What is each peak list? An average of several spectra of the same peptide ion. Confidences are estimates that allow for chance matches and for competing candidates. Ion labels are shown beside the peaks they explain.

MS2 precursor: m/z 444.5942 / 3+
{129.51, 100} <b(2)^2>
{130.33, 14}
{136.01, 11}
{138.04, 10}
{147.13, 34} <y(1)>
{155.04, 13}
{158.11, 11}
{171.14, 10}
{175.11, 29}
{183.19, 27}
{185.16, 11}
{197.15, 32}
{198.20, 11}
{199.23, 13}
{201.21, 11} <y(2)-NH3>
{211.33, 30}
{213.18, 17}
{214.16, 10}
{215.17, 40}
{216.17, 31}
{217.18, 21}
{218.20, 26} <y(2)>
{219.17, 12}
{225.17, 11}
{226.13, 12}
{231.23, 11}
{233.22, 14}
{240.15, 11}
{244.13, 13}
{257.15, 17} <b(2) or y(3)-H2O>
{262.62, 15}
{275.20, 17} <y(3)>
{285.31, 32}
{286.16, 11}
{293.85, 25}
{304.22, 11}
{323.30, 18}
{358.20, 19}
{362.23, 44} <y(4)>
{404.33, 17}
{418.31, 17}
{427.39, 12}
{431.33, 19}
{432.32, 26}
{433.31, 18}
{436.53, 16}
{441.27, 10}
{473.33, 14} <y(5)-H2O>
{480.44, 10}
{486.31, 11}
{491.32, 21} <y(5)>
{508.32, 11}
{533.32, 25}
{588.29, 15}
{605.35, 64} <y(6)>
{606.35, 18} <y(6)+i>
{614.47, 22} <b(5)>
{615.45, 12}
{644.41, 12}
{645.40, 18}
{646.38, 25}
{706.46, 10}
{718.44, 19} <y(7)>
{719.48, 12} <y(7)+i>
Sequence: KKPIFINESGAK
Certainty: near certain
Other contenders: none
Molecular formula: C61H102N16O17; Calculated monoisotopic mass: 1330.7609 Da; Share of listed intensity explained: 33%; Order not fixed by the main ion series: P3-F5

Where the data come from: Sample organism: Zea mays. Fragmentation | HCD. Fragment tolerance: 0.5 m/z.